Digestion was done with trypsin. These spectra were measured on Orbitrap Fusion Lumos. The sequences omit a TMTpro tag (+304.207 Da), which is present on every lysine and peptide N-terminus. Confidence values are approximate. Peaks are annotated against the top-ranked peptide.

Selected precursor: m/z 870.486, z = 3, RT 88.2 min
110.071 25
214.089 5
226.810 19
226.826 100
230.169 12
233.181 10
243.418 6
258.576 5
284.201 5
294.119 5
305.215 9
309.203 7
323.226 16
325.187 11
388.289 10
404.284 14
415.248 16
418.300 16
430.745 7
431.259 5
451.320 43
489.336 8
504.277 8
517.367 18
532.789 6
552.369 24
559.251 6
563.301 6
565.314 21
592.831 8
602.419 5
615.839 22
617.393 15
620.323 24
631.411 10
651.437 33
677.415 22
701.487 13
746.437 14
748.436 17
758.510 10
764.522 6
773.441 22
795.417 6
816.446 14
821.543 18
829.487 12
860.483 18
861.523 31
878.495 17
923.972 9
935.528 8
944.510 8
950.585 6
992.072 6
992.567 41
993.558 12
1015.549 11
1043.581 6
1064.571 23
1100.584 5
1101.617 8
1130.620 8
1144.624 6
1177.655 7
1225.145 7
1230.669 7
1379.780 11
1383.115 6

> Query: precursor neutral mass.
Mass (neutral) 2608.436 Da, computed as (m/z − 1.00728) × 3.

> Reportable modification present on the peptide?
No modification to report.

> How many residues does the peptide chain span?
The peptide has 18 residues.

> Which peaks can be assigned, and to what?
y1 +K 451.320
y2 +T 552.369
y3 +V 651.437
y4 +I 764.522
y5 +G 821.543
y6 +E 950.585
y10 1379.780
b1 +L 418.300
b2 +A 489.336
b3 +Q 617.393
b4 +M 748.436
b5 +L 861.523
b6 +M 992.567
b7²⁺ +H 565.314
b8 +T 1230.669
b8²⁺ 615.839
internal-PFNAE 559.251
H immonium 110.071
whole tag 305.215

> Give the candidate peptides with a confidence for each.
1. LAQMLMHTPFNAEGIVTK - 99%

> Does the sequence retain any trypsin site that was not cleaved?
None were missed.

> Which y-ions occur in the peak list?
y1, y2, y3, y4, y5, y6 and y10.